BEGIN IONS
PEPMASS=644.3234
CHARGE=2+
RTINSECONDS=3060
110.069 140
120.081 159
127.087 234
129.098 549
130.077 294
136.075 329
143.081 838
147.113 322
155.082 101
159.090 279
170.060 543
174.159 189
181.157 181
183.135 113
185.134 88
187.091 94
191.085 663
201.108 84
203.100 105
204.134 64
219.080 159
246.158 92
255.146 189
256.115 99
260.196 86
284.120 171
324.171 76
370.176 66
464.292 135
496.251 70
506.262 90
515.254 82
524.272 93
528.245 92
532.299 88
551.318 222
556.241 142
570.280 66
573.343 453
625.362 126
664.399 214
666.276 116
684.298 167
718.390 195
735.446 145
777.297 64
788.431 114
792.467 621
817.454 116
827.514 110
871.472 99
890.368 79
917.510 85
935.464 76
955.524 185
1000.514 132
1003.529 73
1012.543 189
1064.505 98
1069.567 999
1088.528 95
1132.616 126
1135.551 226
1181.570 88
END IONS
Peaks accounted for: 147.113 -> y1 | 260.196 -> y2 | 464.292 -> y4 | 551.318 -> y5 | 664.399 -> y6 | 735.446 -> y7 | 792.467 -> y8 | 955.524 -> y9 | 1012.543 -> y10 | 1069.567 -> y11 | 219.080 -> b2 | 191.085 -> a2 | 120.081 -> F immonium | 136.075 -> Y immonium
Rank 1: SMGGYGALSGFLK
Chance of being right: 99%
Molecular formula: C58H90N14O17S

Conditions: Protease: trypsin.